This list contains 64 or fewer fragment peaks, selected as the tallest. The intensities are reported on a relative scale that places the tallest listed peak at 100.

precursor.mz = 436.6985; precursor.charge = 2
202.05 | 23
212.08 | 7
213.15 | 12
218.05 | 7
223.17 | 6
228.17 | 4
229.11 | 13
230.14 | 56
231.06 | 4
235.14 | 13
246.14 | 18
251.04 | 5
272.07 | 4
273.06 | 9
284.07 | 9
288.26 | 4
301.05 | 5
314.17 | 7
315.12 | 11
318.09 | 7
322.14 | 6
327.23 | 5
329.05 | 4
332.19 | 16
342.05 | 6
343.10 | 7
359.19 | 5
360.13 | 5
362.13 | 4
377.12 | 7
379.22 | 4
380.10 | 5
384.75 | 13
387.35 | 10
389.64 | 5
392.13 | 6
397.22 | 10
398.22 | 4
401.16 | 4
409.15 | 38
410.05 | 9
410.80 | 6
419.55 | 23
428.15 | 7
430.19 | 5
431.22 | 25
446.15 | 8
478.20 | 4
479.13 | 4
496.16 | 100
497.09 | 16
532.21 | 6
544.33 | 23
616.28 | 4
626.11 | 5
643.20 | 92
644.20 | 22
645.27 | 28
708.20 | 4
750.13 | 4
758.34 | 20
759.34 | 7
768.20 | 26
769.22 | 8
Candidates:
1. NDFSYAR - 0.99
Chemical formula: C38H53N11O13
Theoretical neutral mass: 871.3824 Da
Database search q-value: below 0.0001
Protein's organism: Bacillus subtilis
Precursor neutral mass: 871.382 Da
Annotated peaks:
- a2, 202.05
- b2-H2O, 212.08
- b2-NH3, 213.15
- y2-H2O, 228.17
- y2-NH3, 229.11
- b2, 230.14
- y2, 246.14
- b3-H2O, 359.19
- b3-NH3, 360.13
- b3, 377.12
- y3-NH3, 392.13
- y3, 409.15
- y3 isotope, 410.05
- b4-H2O, 446.15
- y4-H2O, 478.20
- y4, 496.16
- y4 isotope, 497.09
- y5, 643.20
- y5 isotope, 644.20
- y6, 758.34
- y6 isotope, 759.34

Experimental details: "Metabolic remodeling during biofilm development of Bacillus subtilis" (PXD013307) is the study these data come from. Source species: Bacillus subtilis subsp. subtilis NCIB 3610 = ATCC 6051 = DSM 10. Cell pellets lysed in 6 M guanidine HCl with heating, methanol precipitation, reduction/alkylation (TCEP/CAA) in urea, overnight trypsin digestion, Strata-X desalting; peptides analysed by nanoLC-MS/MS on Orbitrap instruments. Sample details: strain: NCIB 3610; material: pellicle biofilm cells; time: 32 h. The protease used was trypsin. The fragments were produced by HCD. Fragments were measured at unit resolution, so match them within 0.5 m/z.